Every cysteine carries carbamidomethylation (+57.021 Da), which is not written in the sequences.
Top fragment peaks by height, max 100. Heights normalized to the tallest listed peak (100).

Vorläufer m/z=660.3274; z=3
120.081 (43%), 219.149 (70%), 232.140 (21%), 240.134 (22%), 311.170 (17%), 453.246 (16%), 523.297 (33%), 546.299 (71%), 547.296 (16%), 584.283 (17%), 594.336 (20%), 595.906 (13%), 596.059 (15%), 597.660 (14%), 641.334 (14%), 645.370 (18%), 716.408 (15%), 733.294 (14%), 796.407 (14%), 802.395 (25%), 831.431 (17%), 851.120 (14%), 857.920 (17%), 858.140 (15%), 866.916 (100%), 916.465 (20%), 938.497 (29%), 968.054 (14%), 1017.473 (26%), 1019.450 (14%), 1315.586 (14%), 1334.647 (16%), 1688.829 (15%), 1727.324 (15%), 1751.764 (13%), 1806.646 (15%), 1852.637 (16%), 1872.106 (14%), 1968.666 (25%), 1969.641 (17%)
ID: FVEGAREVEMDAVGKEGR
Probability: 90%
Formula: C83H135N25O29S | Theoretical neutral mass: 1977.9578 Da | Matched intensity: 43% | Cleavages seen: 7 of 17
Annotation: immonium F = 120.081, a2 = 219.149, y2 = 232.140, y5 = 546.299, y6 = 645.370, y7 = 716.408, y15^2+ = 802.395, y8 = 831.431, y16-H2O^2+ = 857.920, y16^2+ = 866.916
Looks chimeric with: AAPAAAAAMAPPGPR/2 at m/z 660.35, with b3 = 240.134, b4 = 311.170, b6 = 453.246, y5 = 523.297, y6 = 594.336

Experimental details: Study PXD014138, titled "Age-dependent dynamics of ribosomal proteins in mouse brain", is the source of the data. Organism: Mus musculus. Recorded for this sample: strain: CD-1 IGS. Protein cleavage by trypsin. Note that the instrument was Orbitrap Fusion.